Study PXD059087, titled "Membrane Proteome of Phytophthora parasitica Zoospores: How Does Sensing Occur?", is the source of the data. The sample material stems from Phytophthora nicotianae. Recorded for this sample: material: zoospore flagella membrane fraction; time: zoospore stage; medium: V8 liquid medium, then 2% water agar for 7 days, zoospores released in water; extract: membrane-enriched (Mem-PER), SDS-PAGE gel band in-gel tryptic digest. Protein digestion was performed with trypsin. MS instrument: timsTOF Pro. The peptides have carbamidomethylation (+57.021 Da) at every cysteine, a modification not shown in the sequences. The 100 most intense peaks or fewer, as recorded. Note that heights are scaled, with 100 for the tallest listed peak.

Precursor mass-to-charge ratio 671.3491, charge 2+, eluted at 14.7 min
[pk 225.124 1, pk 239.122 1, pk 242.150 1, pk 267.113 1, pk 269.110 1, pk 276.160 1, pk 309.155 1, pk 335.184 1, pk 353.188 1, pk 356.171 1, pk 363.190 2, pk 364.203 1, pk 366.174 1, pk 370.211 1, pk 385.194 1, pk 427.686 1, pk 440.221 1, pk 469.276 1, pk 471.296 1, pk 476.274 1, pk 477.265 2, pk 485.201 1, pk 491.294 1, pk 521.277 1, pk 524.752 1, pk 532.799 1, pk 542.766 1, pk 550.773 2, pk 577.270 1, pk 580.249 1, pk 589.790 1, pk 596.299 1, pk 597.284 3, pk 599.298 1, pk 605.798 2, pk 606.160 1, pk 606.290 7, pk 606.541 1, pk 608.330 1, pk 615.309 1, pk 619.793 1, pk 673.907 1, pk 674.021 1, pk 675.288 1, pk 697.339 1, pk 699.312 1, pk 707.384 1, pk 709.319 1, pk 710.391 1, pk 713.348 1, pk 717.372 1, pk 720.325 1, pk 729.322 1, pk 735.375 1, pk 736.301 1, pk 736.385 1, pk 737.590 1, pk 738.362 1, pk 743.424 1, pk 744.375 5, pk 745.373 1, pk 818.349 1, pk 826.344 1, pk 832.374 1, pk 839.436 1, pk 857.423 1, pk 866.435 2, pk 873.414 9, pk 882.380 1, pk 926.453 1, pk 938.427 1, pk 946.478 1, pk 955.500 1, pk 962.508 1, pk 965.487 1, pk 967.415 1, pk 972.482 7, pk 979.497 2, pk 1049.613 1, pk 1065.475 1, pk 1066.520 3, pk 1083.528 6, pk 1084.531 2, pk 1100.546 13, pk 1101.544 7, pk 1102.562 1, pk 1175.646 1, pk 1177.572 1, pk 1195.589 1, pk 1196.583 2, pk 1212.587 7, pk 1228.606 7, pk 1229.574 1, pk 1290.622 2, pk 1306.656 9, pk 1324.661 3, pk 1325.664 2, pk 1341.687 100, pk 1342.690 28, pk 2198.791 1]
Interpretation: LQQVEHMLSEK
Posterior probability: 99%
PTMs: none
Elemental formula: C57H96N16O19S
Calculated monoisotopic mass: 1340.6758 Da
Cleavages seen: 10 of 10
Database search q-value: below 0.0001
Stretches of unproven order: none
Peak identities:
- 1341.69: parent
- 1342.69: parent+i
- 1100.55: y9
- 873.41: y7
- 972.48: y8
- 606.29: y10-NH3^2
- 1228.61: y10
- 1101.54: y9+i
- 1083.53: y9-NH3
- 744.38: y6
- 1066.52: b9
- 605.80: y10-H2O^2
- 363.19: y3
- 866.44: b7
- 550.77: y9^2
- 1084.53: y9-NH3+i
- 979.50: b8
- 370.21: b3
- 276.16: y2
- 242.15: b2
- 745.37: y6+i
- 1177.57: b10-H2O
- 469.28: b4
- 476.27: y4
- 1195.59: b10
- 735.38: b6
- 353.19: b3-NH3
- 707.38: a6
- 589.79: b10-NH3^2
- 225.12: b2-NH3
- 717.37: b6-H2O